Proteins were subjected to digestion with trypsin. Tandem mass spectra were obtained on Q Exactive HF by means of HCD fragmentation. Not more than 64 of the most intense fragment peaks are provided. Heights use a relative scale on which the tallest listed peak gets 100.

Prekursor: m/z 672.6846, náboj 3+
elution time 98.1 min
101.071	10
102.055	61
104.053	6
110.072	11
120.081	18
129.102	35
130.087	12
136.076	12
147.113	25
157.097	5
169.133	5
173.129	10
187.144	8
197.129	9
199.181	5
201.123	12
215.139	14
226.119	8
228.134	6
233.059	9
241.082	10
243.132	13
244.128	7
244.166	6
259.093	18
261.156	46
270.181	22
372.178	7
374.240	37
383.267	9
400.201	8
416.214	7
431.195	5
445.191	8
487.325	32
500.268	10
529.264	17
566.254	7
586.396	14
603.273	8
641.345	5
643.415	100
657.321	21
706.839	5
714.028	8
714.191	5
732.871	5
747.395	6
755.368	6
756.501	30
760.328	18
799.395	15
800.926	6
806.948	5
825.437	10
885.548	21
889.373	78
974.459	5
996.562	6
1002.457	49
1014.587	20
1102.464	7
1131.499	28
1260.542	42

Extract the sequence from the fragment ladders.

The precursor m/z of 672.6846 at charge 3+ translates to a neutral mass of 2015.032 Da.

Here is the y series, read from the C-terminus and starting from water plus a proton (19.018):
y1 147.113: +128.095 = K
y2 261.156: +114.043 = N
y3 374.240: +113.084 = L/I
y4 487.325: +113.085 = L/I
y5 586.396: +99.071 = V
y6 643.415: +57.019 = G
y7 756.501: +113.086 = L/I
y8 885.548: +129.047 = E
y9 1014.587: +129.039 = E
How far from the last y ion to MH+? 1001.45 = an unresolved gap

b ladder, read from the N-terminal end, beginning with a proton (1.007):
b? 529.264: +528.257 = an unresolved gap
b? 657.321: +128.057 = Q
b? 760.328: +103.007 = C
b? 889.373: +129.045 = E
b? 1002.457: +113.084 = L/I
b? 1131.499: +129.042 = E
b? 1260.542: +129.043 = E

Reading, N- to C-terminus: [528.257]QCELEELGVLLNK (unresolved stretches are given as masses). L = Leu or Ile.

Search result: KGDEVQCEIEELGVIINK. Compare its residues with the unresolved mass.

- KGDEV: calculated 528.254, observed 528.257
Peptide mass: 2015.025 Da (calculated).

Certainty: 99%
Annotation:
ion	m/z
y6	643.415
b8	889.373
immonium E	102.055
b9	1002.457
y2	261.156
b11	1260.542
y3	374.240
y1-H2O	129.102
y4	487.325
y7	756.501
b10	1131.499
y1	147.113
int. LGV	270.181
b6	657.321
y8	885.548
y9	1014.587
b7	760.328
int. EE	259.093
b5	529.264
y5	586.396
int. EI-CO	215.139
int. EI	243.132
y1-NH3	130.087
int. EE-H2O	241.082
immonium Q	101.071
int. LGVI	383.267
int. CE	233.059
b8++	445.191
y2-NH3	244.128
int. EIE	372.178
b10++	566.254
y4++	244.166
int. VQ	228.134
int. GV	157.097
a9	974.459